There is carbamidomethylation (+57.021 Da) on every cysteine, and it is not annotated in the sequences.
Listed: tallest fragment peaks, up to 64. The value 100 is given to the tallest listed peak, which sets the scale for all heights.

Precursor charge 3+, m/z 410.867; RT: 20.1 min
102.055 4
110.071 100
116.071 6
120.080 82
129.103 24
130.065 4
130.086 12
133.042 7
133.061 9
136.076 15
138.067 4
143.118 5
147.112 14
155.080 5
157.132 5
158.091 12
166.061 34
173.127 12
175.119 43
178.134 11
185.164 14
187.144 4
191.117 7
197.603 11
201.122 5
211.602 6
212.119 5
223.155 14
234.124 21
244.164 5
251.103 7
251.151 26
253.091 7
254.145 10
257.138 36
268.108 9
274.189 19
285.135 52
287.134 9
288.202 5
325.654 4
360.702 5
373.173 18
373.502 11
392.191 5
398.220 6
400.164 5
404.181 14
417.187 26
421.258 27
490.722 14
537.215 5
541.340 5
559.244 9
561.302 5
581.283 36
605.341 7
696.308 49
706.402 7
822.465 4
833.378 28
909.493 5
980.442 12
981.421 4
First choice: LHFHDCFVR
Chance of being right: 99%
Calculated mass: 1229.5764 Da
Share of listed intensity explained: 64%
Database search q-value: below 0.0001
Precursor neutral mass: 1229.579 Da
Order not fixed by the main ion series: none
Assignments: immonium H (110.071) | immonium F (120.080) | int. HF (285.135) | y5 (696.308) | y1 (175.119) | y4 (581.283) | int. HF-CO (257.138) | y6 (833.378) | y3 (421.258) | b2 (251.151) | y6++ (417.187) | y2 (274.189) | y8+++ (373.173) | a2 (223.155) | y7++ (490.722) | y1-NH3 (158.091) | y7 (980.442) | y8++ (559.244) | int. HD (253.091) | immonium C(cam) (133.042) | b3 (398.220) | int. FHD (400.164) | b5++ (325.654)

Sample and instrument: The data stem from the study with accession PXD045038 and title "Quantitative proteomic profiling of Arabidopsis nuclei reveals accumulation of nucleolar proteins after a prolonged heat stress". The specimen is from Arabidopsis thaliana. Sample details: strain: Col-0; material: seedling nuclei; time: 15-day-old seedlings; medium: MS medium with 1% sucrose; extract: nuclear protein extract. The peptides result from digestion with trypsin. The measurements were made on Q Exactive Plus.